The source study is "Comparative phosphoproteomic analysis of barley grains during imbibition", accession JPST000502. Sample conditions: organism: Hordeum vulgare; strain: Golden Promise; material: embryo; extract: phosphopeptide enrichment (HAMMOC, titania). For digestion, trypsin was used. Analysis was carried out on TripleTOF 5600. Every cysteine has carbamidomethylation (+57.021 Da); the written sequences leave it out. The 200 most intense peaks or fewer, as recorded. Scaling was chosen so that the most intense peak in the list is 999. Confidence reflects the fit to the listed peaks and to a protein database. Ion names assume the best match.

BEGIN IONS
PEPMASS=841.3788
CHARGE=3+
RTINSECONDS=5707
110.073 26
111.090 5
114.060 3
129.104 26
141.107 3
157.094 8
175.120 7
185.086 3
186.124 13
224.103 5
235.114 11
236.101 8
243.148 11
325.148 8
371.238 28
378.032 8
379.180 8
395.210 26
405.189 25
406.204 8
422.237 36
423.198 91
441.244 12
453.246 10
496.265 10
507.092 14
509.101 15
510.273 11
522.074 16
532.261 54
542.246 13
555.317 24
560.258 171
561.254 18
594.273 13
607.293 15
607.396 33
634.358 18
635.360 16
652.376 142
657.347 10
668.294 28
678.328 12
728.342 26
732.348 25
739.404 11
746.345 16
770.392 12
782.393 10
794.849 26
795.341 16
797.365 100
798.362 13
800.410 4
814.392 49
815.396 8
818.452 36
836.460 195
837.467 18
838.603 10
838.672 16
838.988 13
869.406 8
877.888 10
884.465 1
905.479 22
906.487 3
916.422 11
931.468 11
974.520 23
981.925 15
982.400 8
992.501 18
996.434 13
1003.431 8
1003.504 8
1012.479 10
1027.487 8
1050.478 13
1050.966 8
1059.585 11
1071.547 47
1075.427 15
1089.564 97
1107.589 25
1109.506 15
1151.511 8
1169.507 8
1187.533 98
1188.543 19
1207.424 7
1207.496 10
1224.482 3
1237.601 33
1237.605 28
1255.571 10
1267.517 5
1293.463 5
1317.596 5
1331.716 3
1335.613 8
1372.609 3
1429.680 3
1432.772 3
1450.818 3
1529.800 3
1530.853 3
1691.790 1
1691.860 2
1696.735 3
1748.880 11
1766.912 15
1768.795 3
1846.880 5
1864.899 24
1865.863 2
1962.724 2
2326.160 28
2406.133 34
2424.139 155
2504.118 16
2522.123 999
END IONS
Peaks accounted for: 110.073 (immonium H), 157.094 (a2), 175.120 (y1), 186.124 (y3^2), 371.238 (y3), 405.189 (b4-H2O), 423.198 (b4), 441.244 (y4-NH3), 453.246 (y9-H3PO4^2), 532.261 (a5), 542.246 (b5-H2O), 555.317 (y5), 560.258 (b5), 594.273 (y11^2), 634.358 (y6-H2O), 652.376 (y6), 668.294 (b13^2), 678.328 (y13-NH3^2), 728.342 (b7), 739.404 (y7), 794.849 (b16-H3PO4^2), 797.365 (b8-H3PO4), 798.362 (b8-H3PO4 13C), 814.392 (y16^2), 818.452 (y8-H2O), 836.460 (y8), 837.467 (y8 13C), 905.479 (y9-H3PO4), 906.487 (y9-H3PO4 13C), 981.925 (y19^2), 992.501 (y10-H3PO4), 1050.478 (y20^2), 1075.427 (b10-H2O), 1089.564 (y11-H3PO4), 1109.506 (b12-H3PO4), 1169.507 (y22^2), 1187.533 (y11), 1188.543 (y11 13C), 1207.496 (b12), 1237.605 (b13-H3PO4), 1331.716 (y14-H3PO4), 1429.680 (y14), 1432.772 (y15-H3PO4), 1529.800 (y16-H3PO4), 1864.899 (y19-H3PO4), 2522.123 (p)
Sequence: (+42.01)-AATHHPAS(+79.97)PTGGKPSS(+79.97)PSPPSPVR, fairly high
Modifications: acetylation on the N-terminus, phosphorylation on S8 and phosphorylation on S16; Formula: C102H162N32O39P2; Monoisotopic mass: 2521.1152 Da; Mass error: -0.3 ppm; Share of listed intensity explained: 71%; Cleavages seen: 14 of 23; Measured neutral mass: 2521.115 Da